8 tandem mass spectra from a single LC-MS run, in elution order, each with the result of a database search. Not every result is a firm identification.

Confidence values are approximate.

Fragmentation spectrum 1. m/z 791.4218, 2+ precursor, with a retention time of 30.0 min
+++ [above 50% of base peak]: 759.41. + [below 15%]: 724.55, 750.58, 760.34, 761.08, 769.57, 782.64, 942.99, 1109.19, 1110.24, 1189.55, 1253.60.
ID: [+229.1629]-VTGSMNM[+15.9949]LNLTR
Certainty: doubtful
Next best: [+229.1629]-VTGSM[+15.9949]NMLNLTR [doubtful]
The site of the modification is ambiguous.
Precursor neutral mass: 1580.829 Da
Fragment annotation for the first candidate: 1253.60 -> y11

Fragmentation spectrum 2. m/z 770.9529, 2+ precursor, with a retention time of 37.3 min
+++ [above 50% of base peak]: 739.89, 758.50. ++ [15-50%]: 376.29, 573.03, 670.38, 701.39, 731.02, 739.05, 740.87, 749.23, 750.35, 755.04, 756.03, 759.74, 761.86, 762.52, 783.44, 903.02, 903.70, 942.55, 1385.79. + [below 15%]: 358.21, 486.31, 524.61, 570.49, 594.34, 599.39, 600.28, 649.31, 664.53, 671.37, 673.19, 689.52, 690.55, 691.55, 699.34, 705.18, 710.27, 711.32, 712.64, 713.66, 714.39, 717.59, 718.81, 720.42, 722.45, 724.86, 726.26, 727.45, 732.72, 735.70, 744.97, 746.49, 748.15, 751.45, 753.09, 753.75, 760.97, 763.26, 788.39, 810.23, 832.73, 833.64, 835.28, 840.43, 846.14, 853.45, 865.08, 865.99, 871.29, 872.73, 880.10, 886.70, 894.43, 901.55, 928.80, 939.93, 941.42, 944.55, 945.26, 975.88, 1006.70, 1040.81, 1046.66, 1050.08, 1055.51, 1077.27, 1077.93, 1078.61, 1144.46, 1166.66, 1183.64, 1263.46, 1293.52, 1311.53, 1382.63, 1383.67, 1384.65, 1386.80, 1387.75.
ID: [+229.1629]-QQLAIGPC[+125.0477]K[+229.1629]
Certainty: confident
Bonds covered: 7 of 8 | Source protein: Arf-GAP with GTPase, ANK repeat and PH domain-containing protein 3 (Agap3, Q8VHH5) | Organism: Mus musculus | Precursor neutral mass: 1539.891 Da | Order taken from the database: P7-C8
Fragment annotation: 358.21 -> b1, 376.29 -> y1, 486.31 -> b2, 599.39 -> b3, 670.38 -> b4, 671.37 -> b4 13C, 701.39 -> y3, 758.50 -> y4, 761.86 -> p-H2O++, 783.44 -> b5, 840.43 -> b6, 853.45 -> y5-H2O, 942.55 -> y6, 1166.66 -> y8-NH3, 1183.64 -> y8

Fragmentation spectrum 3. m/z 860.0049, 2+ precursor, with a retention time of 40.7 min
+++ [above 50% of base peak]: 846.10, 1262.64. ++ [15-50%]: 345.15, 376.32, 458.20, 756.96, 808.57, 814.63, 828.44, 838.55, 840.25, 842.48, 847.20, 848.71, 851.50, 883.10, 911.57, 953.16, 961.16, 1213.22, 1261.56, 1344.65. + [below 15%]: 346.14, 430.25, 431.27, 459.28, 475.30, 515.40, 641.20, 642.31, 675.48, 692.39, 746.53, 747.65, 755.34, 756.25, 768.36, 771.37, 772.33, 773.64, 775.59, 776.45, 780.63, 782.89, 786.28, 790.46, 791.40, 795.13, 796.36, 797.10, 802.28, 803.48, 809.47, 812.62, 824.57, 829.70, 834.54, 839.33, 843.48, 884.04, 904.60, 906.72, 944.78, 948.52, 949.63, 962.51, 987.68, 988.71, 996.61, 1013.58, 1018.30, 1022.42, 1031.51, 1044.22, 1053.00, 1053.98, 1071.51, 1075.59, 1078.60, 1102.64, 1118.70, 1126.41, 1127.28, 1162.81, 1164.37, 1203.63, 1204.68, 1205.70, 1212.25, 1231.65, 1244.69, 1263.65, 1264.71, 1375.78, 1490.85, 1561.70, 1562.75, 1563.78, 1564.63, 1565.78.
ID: [+229.1629]-DIPSETGTSLIK[+229.1629]
Certainty: confident
Bonds covered: 5 of 11 | Source protein: Microtubule-actin cross-linking factor 1, isoforms 1/2/3/4 (Macf1, Q9QXZ0) | Organism: Mus musculus | Precursor neutral mass: 1717.995 Da | Order taken from the database: P3-E5, T6-G7, T8-I11
Fragment annotation: 345.15 -> b1, 376.32 -> y1, 430.25 -> a2, 458.20 -> b2, 459.28 -> b2 13C, 771.37 -> b5, 790.46 -> y5, 948.52 -> y7, 1244.69 -> y10-NH3, 1261.56 -> y10

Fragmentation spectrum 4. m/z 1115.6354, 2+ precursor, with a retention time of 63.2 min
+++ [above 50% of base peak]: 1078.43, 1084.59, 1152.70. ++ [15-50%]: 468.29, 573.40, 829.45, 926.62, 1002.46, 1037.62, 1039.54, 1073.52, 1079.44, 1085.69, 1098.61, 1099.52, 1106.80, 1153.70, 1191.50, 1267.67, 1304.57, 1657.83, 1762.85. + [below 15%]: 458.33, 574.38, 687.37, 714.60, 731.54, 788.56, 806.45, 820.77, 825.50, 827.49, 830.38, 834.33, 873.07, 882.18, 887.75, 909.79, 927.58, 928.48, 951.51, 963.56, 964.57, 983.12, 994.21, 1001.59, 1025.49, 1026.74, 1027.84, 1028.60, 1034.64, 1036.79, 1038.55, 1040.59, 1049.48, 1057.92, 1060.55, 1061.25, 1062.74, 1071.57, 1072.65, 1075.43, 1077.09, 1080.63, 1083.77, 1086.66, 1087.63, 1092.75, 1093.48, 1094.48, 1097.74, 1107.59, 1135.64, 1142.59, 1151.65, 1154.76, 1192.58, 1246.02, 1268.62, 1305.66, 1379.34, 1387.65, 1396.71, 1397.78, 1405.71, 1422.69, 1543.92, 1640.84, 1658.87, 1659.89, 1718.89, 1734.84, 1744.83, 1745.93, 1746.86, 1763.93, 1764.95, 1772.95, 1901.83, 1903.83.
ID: [+229.1629]-VEDNFEDIITK[+229.1629]PPVR
Certainty: confident
Bonds covered: 11 of 14 | Source protein: Cytoplasmic dynein 1 light intermediate chain 1 (Dync1li1, Q8R1Q8) | Organism: Mus musculus | Precursor neutral mass: 2229.256 Da | Order taken from the database: P12-R15
Fragment annotation: 458.33 -> b2, 468.29 -> y4, 573.40 -> b3, 574.38 -> b3 13C, 687.37 -> b4, 806.45 -> a5, 825.50 -> y5, 829.45 -> y12++, 834.33 -> b5, 926.62 -> y6, 927.58 -> y6 13C, 951.51 -> y14++, 963.56 -> b6, 964.57 -> b6 13C, 1039.54 -> y7, 1040.59 -> y7 13C, 1060.55 -> b7-H2O, 1078.43 -> b7, 1079.44 -> b7 13C, 1106.80 -> p-H2O++, 1135.64 -> y8-NH3, 1152.70 -> y8, 1153.70 -> y8 13C, 1191.50 -> b8, 1192.58 -> b8 13C, 1267.67 -> y9, 1268.62 -> y9 13C, 1304.57 -> b9, 1305.66 -> b9 13C, 1387.65 -> b10-H2O, 1396.71 -> y10, 1397.78 -> y10 13C, 1405.71 -> b10, 1543.92 -> y11, 1640.84 -> y12-NH3, 1657.83 -> y12, 1658.87 -> y12 13C, 1744.83 -> b11-H2O, 1762.85 -> b11, 1763.93 -> b11 13C, 1772.95 -> y13, 1901.83 -> y14

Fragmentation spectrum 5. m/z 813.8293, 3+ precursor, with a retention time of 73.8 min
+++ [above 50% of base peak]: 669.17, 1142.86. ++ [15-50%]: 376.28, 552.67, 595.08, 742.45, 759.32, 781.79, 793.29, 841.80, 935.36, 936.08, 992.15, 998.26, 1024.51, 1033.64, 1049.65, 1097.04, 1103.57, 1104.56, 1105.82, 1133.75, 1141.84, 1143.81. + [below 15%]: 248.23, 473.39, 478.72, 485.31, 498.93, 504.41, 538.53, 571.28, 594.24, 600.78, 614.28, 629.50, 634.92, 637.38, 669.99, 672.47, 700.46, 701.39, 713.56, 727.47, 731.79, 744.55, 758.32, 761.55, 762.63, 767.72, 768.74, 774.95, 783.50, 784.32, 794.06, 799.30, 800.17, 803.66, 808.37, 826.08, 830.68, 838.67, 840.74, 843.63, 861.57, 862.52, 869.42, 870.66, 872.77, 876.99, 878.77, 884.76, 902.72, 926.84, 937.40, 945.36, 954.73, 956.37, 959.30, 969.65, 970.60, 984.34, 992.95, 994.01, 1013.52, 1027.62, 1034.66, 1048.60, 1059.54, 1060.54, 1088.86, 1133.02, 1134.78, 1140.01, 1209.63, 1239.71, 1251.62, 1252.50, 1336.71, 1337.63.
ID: [+229.1629]-VRFPNLFPPLK[+229.1629]PETVAR
Certainty: confident
Bonds covered: 7 of 16 | Source protein: Short-chain dehydrogenase/reductase 3 (Dhrs3, O88876) | Organism: Mus musculus | Precursor neutral mass: 2438.466 Da | Order taken from the database: V1-R2, F3-N5, L10-K11, P12-R17
Fragment annotation: 485.31 -> b2, 600.78 -> b8++, 669.17 -> y10++, 672.47 -> y6, 742.45 -> y11++, 799.30 -> y12++, 843.63 -> b5, 884.76 -> b11++, 1103.57 -> b7, 1104.56 -> b7 13C, 1142.86 -> y8, 1143.81 -> y8 13C, 1239.71 -> y9, 1336.71 -> y10, 1337.63 -> y10 13C

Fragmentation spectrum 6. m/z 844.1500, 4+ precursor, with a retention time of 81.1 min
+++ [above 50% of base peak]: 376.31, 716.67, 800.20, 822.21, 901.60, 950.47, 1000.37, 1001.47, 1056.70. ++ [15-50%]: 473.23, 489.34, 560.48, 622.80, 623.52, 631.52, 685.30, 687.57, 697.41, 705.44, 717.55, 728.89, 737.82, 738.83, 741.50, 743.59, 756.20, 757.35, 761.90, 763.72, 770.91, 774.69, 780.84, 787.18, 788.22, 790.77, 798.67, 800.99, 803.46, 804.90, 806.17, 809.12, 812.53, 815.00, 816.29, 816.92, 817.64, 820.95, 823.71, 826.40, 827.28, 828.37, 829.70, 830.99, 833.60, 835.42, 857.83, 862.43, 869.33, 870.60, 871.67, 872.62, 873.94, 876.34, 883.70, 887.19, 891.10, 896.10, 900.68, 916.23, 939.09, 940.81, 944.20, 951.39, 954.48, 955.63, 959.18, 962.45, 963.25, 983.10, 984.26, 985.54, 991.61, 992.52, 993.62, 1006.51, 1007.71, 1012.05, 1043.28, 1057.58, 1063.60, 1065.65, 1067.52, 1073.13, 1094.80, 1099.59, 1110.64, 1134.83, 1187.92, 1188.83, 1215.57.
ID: [+229.1629]-M[+15.9949]TEQPMM[+15.9949]C[+125.0477]AYC[+125.0477]VTEPSAGSDVAAIK[+229.1629]
Certainty: doubtful
Next best: [+229.1629]-M[+15.9949]TEQPM[+15.9949]MC[+125.0477]AYC[+125.0477]VTEPSAGSDVAAIK[+229.1629] [doubtful]; [+229.1629]-MTEQPM[+15.9949]M[+15.9949]C[+125.0477]AYC[+125.0477]VTEPSAGSDVAAIK[+229.1629] [doubtful]
The site of the modification is ambiguous.
Source protein: Medium-chain specific acyl-CoA dehydrogenase, mitochondrial (Acadm, P45952) | Organism: Mus musculus | Precursor neutral mass: 3372.571 Da
Fragment annotation for the first candidate: 376.31 -> y1, 489.34 -> y2, 560.48 -> y3, 631.52 -> y4, 687.57 -> y12++, 737.82 -> y13++, 901.60 -> y15++, 950.47 -> b12++, 983.10 -> y16++, 1065.65 -> b14++

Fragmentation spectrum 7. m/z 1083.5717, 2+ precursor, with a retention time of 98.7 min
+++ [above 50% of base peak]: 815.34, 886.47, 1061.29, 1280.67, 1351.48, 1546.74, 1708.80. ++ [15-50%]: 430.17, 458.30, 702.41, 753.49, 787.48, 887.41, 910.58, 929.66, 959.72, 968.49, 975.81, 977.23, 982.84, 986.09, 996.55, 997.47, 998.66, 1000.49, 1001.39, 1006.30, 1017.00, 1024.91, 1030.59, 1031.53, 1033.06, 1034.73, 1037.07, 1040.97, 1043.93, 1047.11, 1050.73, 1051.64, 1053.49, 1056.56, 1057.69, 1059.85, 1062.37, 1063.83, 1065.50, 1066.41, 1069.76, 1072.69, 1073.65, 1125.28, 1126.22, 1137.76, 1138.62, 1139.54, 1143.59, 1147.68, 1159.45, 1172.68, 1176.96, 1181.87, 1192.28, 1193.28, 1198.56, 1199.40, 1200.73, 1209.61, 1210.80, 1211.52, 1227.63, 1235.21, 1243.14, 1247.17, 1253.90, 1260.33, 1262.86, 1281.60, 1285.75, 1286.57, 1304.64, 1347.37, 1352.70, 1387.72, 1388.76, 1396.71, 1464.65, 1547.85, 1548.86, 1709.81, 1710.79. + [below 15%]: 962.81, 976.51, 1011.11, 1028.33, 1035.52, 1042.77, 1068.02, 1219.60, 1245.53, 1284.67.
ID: [+229.1629]-C[+125.0477]PFLAAQLSQTGSSVFR
Certainty: confident
Bonds covered: 8 of 16 | Source protein: 5-aminolevulinate synthase, non-specific, mitochondrial (Alas1, Q8VC19) | Organism: Mus musculus | Precursor neutral mass: 2165.129 Da | Order taken from the database: P2-F3, Q7-L8, T11-R17
Fragment annotation: 430.17 -> a1, 458.30 -> b1, 702.41 -> b3, 753.49 -> y7, 787.48 -> a4, 815.34 -> b4, 886.47 -> b5, 887.41 -> b5 13C, 968.49 -> y9, 1198.56 -> b8, 1199.40 -> b8 13C, 1209.61 -> y11, 1210.80 -> y11 13C, 1280.67 -> y12, 1281.60 -> y12 13C, 1285.75 -> b9, 1351.48 -> y13, 1396.71 -> b10-NH3, 1464.65 -> y14, 1708.80 -> y16, 1709.81 -> y16 13C

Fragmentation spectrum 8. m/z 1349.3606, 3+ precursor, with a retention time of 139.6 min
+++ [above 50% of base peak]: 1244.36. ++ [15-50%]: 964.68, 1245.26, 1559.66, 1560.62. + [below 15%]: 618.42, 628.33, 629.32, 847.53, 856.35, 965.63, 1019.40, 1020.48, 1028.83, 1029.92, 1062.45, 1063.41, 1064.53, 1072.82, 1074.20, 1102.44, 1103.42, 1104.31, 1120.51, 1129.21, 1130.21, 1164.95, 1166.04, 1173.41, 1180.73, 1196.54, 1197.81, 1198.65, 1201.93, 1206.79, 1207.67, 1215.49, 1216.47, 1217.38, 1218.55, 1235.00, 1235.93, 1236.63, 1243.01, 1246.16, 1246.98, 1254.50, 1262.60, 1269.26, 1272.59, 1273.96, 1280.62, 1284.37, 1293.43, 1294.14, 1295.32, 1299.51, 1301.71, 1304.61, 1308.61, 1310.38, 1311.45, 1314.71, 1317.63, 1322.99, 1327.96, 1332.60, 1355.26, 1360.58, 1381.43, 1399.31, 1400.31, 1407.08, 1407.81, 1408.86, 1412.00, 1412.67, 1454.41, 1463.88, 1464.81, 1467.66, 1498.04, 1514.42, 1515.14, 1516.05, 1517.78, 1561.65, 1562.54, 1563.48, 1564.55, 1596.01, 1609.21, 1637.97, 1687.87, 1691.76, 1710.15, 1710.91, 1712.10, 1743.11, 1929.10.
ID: [+42.0106]-TAAENVC[+125.0477]YTLINVPMDSEPPSEISLK[+229.1629]NDLEK[+229.1629]
Certainty: confident
Bonds covered: 11 of 30 | Source protein: Coatomer subunit beta (Copb1, Q9JIF7) | Organism: Mus musculus | Precursor neutral mass: 4045.060 Da | Order taken from the database: T1-V6, L10-N12, P14-M15, S17-E18, P19-S24, L25-D28, L29-K31
Fragment annotation: 618.42 -> y3, 628.33 -> b6, 964.68 -> y13++, 1072.82 -> y15++, 1102.44 -> b9-H2O, 1130.21 -> y16++, 1215.49 -> b10-H2O, 1244.36 -> y18++, 1294.14 -> y19++, 1317.63 -> y7, 1463.88 -> y22++, 1514.42 -> y23++, 1559.66 -> b13, 1560.62 -> b13 13C, 1596.01 -> y24++, 1710.15 -> y25++

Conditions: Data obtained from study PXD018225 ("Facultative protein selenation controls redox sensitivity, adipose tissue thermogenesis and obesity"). The specimen is from Mus musculus. Protease for the digest: trypsin. The measurements used LTQ Orbitrap Velos as the mass spectrometer and CID for fragmentation. Low-resolution MS/MS; allow 0.5 m/z on fragment masses.